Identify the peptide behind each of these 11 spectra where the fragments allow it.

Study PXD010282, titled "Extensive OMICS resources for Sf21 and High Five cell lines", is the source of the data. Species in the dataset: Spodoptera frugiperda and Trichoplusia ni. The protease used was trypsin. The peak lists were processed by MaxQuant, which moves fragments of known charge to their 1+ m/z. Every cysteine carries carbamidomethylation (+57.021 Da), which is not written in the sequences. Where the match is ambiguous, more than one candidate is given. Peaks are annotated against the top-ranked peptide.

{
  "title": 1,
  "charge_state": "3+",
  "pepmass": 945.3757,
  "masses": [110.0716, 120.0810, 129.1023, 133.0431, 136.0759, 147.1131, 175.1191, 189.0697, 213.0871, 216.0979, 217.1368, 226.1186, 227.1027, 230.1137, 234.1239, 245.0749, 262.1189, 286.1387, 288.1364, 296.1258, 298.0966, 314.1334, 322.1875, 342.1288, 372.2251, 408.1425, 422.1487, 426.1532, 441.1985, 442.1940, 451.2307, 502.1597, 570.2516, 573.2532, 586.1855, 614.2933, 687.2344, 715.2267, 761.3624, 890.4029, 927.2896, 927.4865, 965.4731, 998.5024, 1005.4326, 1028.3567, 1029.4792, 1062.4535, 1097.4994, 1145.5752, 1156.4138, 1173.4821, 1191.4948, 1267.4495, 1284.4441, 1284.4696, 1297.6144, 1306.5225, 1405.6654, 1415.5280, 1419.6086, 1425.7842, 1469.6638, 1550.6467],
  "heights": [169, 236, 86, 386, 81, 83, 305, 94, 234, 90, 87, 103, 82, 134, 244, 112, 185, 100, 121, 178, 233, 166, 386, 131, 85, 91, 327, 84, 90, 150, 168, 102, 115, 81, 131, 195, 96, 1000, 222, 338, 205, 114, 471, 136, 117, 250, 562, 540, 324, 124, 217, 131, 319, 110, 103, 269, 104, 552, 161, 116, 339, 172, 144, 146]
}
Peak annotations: y1 +R = 175.12, y2 +F = 322.19, y3 +E = 451.23, y3 2+ = 226.12, y4 +Y = 614.29, y5 +F = 761.36, y6 +E = 890.40, y7 +D = 1005.43, y8 +G = 1062.45, y9 +E = 1191.49, y10 +D = 1306.52, y11 +L = 1419.61, y12 +M = 1550.65, b2 +HC = 298.10, b3 +Q = 426.15, b4 +C = 586.19, b5 +E = 715.23, b8 +PDT = 1028.36, b9 +Q = 1156.41, b10 +Q = 1284.47, y9-H2O = 1173.48, b3-H2O = 408.14, b10-NH3 = 1267.45, a5 = 687.23, internal PD = 213.09, internal EP = 227.10, internal TQ = 230.11, internal DE = 245.07, internal PDT-H2O = 296.13, internal PDT = 314.13, internal EPD = 342.13, internal PDTQ = 442.19, internal CEPD = 502.16, internal PDTQQ = 570.25, imm(H) = 110.07, imm(F) = 120.08, imm(C(cam)) = 133.04, imm(Y) = 136.08
Best match: HCQCEPDTQQMLDEGDEFYEFR, 0.99
Calculated monoisotopic mass: 2833.1054 Da | Cleavages seen: 18 of 21

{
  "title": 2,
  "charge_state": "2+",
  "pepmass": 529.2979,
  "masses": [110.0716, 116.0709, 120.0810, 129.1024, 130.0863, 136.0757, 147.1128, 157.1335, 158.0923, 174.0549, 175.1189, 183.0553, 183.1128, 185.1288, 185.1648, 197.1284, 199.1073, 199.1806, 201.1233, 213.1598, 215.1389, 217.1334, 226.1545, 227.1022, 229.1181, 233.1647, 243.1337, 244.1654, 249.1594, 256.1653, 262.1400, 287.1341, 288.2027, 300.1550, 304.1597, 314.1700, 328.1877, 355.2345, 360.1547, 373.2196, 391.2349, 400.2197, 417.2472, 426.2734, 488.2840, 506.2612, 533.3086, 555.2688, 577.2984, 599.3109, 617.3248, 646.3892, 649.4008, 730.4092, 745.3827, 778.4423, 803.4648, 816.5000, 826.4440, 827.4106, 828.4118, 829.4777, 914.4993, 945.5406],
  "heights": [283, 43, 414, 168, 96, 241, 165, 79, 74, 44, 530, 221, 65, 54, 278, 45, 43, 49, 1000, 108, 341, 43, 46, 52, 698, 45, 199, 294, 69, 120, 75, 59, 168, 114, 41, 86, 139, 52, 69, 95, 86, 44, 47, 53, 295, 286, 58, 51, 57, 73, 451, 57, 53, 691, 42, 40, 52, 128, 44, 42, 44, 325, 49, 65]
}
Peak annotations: y1 +R = 175.12, y2 +E = 304.16, y3 +L = 417.25, y4 +A = 488.28, y5 +E = 617.32, y6 +I = 730.41, y7 +V = 829.48, b2 +DL = 229.12, b3 +V = 328.19, y1-NH3 = 158.09, y2-NH3 = 287.13, y3-NH3 = 400.22, y5-H2O = 599.31, a2 = 201.12, internal AL-CO = 157.13, internal AL = 185.13, internal LV-CO = 185.16, internal LV = 213.16, internal IE-CO = 215.14, internal IE = 243.13, internal IEA = 314.17
Best match: DLVIEALER, 0.98
Calculated monoisotopic mass: 1056.5815 Da | Cleavages seen: 7 of 8

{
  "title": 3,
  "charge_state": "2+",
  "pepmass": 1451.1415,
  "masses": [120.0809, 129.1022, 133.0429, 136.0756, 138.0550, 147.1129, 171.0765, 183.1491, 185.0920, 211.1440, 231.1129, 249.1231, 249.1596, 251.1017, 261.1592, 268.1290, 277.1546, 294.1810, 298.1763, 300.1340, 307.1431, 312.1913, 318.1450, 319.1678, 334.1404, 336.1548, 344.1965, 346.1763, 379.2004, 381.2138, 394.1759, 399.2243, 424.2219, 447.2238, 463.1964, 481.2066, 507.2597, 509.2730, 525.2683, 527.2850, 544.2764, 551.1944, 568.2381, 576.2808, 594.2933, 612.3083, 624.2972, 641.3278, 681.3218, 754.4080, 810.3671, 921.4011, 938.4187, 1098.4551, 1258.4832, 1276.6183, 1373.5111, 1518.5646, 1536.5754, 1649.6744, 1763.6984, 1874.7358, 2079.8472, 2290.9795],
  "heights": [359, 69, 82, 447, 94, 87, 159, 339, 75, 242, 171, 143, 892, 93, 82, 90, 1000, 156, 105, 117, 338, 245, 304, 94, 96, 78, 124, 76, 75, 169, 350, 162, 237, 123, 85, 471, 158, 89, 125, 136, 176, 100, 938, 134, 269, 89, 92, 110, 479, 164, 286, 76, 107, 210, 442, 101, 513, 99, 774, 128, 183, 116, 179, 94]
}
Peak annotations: y1 +K = 147.11, y2 +C = 307.14, y3 +S = 394.18, y4 +S = 481.21, y5 +S = 568.24, y6 +L = 681.32, y7 +E = 810.37, y8 +Q = 938.42, y9 +C = 1098.46, y10 +C = 1258.48, y11 +D = 1373.51, y12 +Y = 1536.58, y13 +I = 1649.67, y14 +N = 1763.70, y17 +TSQ = 2079.85, b2 +YI = 277.15, b3 +F = 424.22, b4 +T = 525.27, b5 +S = 612.31, y1-H2O = 129.10, y4-H2O = 463.20, y8-NH3 = 921.40, y12-H2O = 1518.56, y15-NH3 = 1874.74, b4-H2O = 507.26, b5-H2O = 594.29, a2 = 249.16, internal PI-CO = 183.15, internal SP = 185.09, internal PI = 211.14, internal FT-H2O = 231.11, internal FT = 249.12, internal IF = 261.16, internal PIT-H2O = 294.18, internal SPI = 298.18, internal PIT = 312.19, internal FTS-H2O = 318.15, internal FTS = 336.15, internal TSPI = 399.22, internal PITSQ = 527.29, internal PITSQN = 641.33, imm(F) = 120.08, imm(C(cam)) = 133.04, imm(Y) = 136.08
Best match: YIFTSPITSQNIYDCCQELSSSCK, 0.99
Calculated monoisotopic mass: 2900.2667 Da | Cleavages seen: 19 of 23

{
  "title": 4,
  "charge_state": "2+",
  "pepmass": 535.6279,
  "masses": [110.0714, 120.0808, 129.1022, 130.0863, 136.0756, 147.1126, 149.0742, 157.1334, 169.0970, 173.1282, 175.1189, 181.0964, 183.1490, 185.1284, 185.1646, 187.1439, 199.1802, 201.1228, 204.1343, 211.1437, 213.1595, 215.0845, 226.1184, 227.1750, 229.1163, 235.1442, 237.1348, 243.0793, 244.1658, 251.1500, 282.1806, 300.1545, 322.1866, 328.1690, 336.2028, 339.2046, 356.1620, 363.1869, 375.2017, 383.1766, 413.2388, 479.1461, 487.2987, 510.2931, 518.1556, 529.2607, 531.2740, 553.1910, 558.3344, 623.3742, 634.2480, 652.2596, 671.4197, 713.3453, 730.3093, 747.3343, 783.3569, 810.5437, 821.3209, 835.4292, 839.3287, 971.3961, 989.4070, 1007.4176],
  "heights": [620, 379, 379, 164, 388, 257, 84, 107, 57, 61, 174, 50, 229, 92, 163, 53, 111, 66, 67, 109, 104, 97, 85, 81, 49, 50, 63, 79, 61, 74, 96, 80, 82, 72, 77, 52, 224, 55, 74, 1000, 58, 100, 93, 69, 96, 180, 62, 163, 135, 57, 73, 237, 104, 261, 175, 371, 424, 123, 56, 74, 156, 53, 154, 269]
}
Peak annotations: no assignments
Best match: unidentified

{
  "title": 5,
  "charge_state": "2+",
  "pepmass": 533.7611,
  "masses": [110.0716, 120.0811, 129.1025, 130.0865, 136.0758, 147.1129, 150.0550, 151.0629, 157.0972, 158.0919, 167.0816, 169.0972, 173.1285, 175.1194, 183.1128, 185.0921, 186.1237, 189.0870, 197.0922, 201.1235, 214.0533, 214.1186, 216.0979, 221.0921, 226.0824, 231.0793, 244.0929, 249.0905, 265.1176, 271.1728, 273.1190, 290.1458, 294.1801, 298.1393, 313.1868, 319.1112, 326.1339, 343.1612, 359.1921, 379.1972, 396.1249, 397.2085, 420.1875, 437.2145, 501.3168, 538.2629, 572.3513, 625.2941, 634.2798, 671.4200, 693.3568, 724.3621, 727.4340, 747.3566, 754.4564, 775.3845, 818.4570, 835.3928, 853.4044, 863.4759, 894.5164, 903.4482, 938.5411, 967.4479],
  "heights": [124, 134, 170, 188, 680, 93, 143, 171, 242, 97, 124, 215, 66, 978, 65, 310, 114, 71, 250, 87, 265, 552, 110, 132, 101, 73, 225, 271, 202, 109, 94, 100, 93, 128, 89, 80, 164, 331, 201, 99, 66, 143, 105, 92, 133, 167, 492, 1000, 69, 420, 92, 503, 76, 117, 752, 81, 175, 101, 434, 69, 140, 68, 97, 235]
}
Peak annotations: y1 +R = 175.12, y2 +D = 290.15, y3 +F = 437.21, y4 +T = 538.26, y5 +S = 625.29, y6 +V = 724.36, y7 +E = 853.40, y8 +N = 967.45, b2 +VN = 214.12, b3 +E = 343.16, y1-NH3 = 158.09, y2-NH3 = 273.12, y3-NH3 = 420.19, y7-H2O = 835.39, b2-NH3 = 197.09, b3-NH3 = 326.13, a2 = 186.12, internal ST = 189.09, internal NE-CO = 216.10, internal NE-H2O = 226.08, internal NE = 244.09, imm(F) = 120.08
Best match: VNEVSTFDR, 0.99
Calculated monoisotopic mass: 1065.5091 Da | Cleavages seen: 8 of 8

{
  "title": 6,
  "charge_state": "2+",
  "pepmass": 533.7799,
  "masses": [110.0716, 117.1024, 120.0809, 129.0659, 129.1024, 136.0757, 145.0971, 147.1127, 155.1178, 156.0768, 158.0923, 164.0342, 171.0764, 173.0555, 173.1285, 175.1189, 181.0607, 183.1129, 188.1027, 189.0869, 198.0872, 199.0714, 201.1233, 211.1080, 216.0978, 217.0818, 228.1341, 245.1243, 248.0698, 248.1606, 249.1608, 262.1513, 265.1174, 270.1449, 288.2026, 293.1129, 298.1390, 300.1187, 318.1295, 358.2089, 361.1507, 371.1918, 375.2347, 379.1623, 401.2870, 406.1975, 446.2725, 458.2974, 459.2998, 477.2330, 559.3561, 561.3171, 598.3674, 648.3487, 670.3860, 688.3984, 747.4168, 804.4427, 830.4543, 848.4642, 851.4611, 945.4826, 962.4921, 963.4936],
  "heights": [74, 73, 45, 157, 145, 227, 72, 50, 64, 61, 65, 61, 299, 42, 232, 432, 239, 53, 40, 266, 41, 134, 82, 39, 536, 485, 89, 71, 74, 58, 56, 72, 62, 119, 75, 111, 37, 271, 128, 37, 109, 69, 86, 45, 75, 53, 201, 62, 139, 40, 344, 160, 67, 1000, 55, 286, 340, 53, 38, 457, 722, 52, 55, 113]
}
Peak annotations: y1 +R = 175.12, y2 +S = 262.15, y3 +L = 375.23, y4 +A = 446.27, y5 +L = 559.36, y6 +E = 688.40, y7 +Y = 851.46, b2 +SQ = 216.10, b3 +Y = 379.16, y1-NH3 = 158.09, y2-NH3 = 245.12, y3-NH3 = 358.21, y6-H2O = 670.39, y8-NH3 = 962.49, b2-H2O = 198.09, b2-NH3 = 199.07, b3-H2O = 361.15, a2 = 188.10, internal YEL = 406.20, internal YELA = 477.23, imm(Y) = 136.08
Best match: SQYELALSR, 0.99
Calculated monoisotopic mass: 1065.5455 Da | Cleavages seen: 7 of 8

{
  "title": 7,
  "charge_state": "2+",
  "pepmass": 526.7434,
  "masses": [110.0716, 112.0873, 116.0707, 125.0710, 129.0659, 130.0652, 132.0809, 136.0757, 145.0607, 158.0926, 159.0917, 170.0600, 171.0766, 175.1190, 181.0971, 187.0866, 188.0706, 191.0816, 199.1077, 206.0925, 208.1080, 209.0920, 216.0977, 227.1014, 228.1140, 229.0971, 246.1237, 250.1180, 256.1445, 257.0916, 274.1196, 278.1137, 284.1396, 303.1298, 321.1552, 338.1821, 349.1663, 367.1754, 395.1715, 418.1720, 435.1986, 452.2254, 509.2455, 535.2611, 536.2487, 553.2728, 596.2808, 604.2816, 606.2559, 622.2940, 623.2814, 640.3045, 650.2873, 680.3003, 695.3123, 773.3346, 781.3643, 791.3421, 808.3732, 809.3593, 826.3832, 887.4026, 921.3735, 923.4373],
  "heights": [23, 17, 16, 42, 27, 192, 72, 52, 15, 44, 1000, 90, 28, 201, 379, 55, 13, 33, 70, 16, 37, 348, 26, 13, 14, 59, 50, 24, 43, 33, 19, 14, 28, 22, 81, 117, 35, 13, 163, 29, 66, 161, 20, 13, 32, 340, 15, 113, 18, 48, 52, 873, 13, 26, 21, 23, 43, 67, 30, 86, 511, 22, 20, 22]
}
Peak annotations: y1 +R = 175.12, y2 +Y = 338.18, y3 +N = 452.23, y4 +T = 553.27, y5 +S = 640.30, y6 +W = 826.38, y7 +P = 923.44, b2 +EP = 227.10, y1-NH3 = 158.09, y2-NH3 = 321.16, y3-NH3 = 435.20, y4-H2O = 535.26, y4-NH3 = 536.25, y5-H2O = 622.29, y5-NH3 = 623.28, y6-H2O = 808.37, y6-NH3 = 809.36, b2-H2O = 209.09, b3-H2O = 395.17, a2 = 199.11, internal TN = 216.10, internal WS-CO = 246.12, internal NY-CO = 250.12, internal PW-CO = 256.14, internal WS = 274.12, internal NY = 278.11, internal PW = 284.14, internal STN = 303.13, imm(R-NH3) = 112.09, imm(Y) = 136.08, imm(W) = 159.09
Best match: EPWSTNYR, 0.99
Calculated monoisotopic mass: 1051.4723 Da | Cleavages seen: 7 of 7

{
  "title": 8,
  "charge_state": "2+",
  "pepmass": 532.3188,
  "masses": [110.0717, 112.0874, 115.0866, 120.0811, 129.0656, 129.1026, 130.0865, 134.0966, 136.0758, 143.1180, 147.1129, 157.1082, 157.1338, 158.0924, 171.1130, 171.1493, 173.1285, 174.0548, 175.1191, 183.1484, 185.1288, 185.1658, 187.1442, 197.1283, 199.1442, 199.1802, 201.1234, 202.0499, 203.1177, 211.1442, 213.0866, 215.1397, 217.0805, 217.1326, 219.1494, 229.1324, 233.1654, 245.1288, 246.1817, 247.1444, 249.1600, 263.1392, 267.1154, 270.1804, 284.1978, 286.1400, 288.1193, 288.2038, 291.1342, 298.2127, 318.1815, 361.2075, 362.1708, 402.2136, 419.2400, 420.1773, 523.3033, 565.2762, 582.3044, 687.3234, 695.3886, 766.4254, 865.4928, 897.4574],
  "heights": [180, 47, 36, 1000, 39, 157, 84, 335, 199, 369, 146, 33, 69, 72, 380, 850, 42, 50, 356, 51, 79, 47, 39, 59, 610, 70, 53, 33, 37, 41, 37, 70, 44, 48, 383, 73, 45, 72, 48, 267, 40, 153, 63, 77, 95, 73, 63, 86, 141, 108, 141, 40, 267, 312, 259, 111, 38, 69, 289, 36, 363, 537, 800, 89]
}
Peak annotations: y1 +R = 175.12, y3 +PF = 419.24, y4 +Y = 582.30, y5 +L = 695.39, y6 +A = 766.43, y7 +V = 865.49, b2 +VV = 199.14, b3 +V = 298.21, y1-H2O = 157.11, y1-NH3 = 158.09, y3-NH3 = 402.21, y4-NH3 = 565.28, a2 = 171.15, internal VA-CO = 143.12, internal AL-CO = 157.13, internal VA = 171.11, internal AL = 185.13, internal PF-CO = 217.13, internal PF = 245.13, internal VVA = 270.18, internal VAL = 284.20, imm(R-NH3) = 112.09, imm(F) = 120.08, imm(Y) = 136.08
Best match: VVVALYPFR, 0.95
Calculated monoisotopic mass: 1062.6226 Da | Cleavages seen: 6 of 8

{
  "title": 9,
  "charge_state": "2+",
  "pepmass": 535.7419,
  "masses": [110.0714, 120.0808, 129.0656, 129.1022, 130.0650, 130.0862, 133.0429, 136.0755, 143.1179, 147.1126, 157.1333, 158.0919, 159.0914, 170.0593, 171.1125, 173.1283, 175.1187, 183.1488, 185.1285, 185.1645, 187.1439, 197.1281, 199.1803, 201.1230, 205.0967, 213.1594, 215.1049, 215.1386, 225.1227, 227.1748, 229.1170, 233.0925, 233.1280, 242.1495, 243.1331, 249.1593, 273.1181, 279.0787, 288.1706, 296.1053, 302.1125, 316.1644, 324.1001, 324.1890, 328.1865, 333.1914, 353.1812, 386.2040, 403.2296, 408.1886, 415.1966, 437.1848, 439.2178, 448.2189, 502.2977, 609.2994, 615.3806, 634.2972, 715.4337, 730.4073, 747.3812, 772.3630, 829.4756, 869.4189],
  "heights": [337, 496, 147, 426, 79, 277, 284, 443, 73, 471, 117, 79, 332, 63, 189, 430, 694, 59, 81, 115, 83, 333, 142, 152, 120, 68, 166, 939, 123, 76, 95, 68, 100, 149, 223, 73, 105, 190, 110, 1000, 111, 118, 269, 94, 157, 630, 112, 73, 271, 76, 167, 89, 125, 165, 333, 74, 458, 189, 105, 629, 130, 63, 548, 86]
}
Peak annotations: y1 +K = 147.11, y2 +W = 333.19, y3 +D = 448.22, y4 +W = 634.30, y5 +I = 747.38, b2 +CY = 324.10, b3 +I = 437.18, y1-H2O = 129.10, y1-NH3 = 130.09, y2-NH3 = 316.16, a1 = 133.04, a2 = 296.11, internal IWD = 415.20, imm(Y) = 136.08, imm(W) = 159.09
Best match: CYIWDWK, 0.80; or something else, 0.20

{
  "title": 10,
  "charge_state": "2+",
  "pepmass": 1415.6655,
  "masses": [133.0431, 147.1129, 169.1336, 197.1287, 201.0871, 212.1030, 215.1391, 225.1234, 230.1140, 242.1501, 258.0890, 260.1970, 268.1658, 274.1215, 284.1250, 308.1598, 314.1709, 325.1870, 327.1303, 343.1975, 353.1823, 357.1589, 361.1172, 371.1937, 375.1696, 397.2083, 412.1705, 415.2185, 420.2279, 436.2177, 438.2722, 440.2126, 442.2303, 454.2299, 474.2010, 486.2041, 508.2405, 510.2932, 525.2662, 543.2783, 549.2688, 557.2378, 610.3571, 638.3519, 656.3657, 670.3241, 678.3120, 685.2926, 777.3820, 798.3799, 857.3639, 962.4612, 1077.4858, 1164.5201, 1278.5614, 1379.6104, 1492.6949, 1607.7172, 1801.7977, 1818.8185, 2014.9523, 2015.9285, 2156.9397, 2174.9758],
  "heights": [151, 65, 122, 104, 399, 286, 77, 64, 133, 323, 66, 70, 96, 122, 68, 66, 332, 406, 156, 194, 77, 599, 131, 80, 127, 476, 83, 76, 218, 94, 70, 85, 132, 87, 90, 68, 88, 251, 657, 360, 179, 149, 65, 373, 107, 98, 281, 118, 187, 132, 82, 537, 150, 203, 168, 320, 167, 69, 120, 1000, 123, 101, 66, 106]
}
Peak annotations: y1 +K = 147.11, y2 +L = 260.20, y3 +C = 420.23, y4 +E = 549.27, y5 +E = 678.31, y6 +V = 777.38, y8 +GQ = 962.46, y9 +D = 1077.49, y10 +S = 1164.52, y11 +N = 1278.56, y12 +T = 1379.61, y13 +I = 1492.69, y14 +D = 1607.72, y16 +PN = 1818.82, y18 +PV = 2014.95, y19 +C = 2174.98, b2 +AE = 201.09, b3 +I = 314.17, b4 +Q = 442.23, b5 +T = 543.28, b6 +I = 656.37, y16-NH3 = 1801.80, b5-H2O = 525.27, b6-H2O = 638.35, b7-H2O = 798.38, internal PV-CO = 169.13, internal PV = 197.13, internal PN = 212.10, internal TI = 215.14, internal QT = 230.11, internal IQ = 242.15, internal CP = 258.09, internal IC = 274.12, internal IQT-H2O = 325.19, internal PND = 327.13, internal IQT = 343.20, internal EIQ-H2O = 353.18, internal CPV = 357.16, internal EIQ = 371.19, internal TIC = 375.17, internal PNDI = 440.21, imm(C(cam)) = 133.04
Best match: AEIQTICPVPNDITNSDGQVEECLK, 0.99
Calculated monoisotopic mass: 2829.3161 Da | Cleavages seen: 20 of 24

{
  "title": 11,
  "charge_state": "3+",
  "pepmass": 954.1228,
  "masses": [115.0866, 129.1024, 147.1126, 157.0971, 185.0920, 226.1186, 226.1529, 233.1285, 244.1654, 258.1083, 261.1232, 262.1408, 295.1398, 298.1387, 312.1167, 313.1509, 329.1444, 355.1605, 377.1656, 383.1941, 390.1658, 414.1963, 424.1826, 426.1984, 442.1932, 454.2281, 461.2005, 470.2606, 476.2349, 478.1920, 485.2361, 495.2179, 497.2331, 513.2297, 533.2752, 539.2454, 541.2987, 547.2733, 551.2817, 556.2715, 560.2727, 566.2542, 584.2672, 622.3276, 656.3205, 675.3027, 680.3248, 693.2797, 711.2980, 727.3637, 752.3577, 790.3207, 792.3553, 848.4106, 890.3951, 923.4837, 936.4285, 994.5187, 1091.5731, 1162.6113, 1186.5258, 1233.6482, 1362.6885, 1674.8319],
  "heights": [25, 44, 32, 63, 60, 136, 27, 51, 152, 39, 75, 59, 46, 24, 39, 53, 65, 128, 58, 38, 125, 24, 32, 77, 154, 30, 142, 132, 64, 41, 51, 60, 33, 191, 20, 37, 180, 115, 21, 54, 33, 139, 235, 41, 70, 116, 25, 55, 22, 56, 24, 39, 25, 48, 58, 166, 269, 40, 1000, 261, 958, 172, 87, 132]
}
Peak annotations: no assignments
Best match: unassigned